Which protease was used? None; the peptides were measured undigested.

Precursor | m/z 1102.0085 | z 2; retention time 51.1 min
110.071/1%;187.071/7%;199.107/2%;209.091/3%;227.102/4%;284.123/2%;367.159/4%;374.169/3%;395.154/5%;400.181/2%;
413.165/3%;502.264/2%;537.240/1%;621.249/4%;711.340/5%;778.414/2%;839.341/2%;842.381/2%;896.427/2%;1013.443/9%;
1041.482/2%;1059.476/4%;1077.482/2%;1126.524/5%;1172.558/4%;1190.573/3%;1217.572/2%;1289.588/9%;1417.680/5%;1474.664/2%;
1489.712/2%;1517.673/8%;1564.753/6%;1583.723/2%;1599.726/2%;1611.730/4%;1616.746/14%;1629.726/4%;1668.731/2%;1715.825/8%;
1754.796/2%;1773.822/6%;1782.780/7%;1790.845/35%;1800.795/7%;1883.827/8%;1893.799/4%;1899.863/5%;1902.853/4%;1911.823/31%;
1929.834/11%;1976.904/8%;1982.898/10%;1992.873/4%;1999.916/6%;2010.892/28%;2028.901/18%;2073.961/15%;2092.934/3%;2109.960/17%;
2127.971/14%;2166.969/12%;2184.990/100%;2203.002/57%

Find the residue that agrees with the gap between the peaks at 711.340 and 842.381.
The residue mass of methionine (M) is 131.040, which matches the gap of 131.041.

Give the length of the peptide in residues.
It has 20 residues.

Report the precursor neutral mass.
2202.002 Da, calculated as (m/z − 1.00728) × 2.

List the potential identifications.
EPGEPEFKYIGNMHGNEVVG
Posterior probability: 99%

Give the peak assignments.
imm. H	110.071
internal GE	187.071
a2	199.107
b2-H2O	209.091
b2	227.102
b3	284.123
internal PEF	374.169
b4-H2O	395.154
internal GNEV	400.181
b4	413.165
internal PEFK	502.264
b6-H2O	621.249
y7	711.340
internal PEFKYI	778.414
y8	842.381
y10	1013.443
b9-H2O	1059.476
b9	1077.482
y11	1126.524
b10-H2O	1172.558
b10	1190.573
y12	1289.588
y13	1417.680
b13-H2O	1474.664
y14	1564.753
b14-H2O	1611.730
b14	1629.726
b15-H2O	1668.731
y16-NH3	1773.822
b16-H2O	1782.780
y16	1790.845
b16	1800.795
y17-NH3	1902.853
b17-H2O	1911.823
b17	1929.834
y18	1976.904
b18-H2O	2010.892
b18	2028.901
y19	2073.961
b19-H2O	2109.960
b19	2127.971
p	2203.002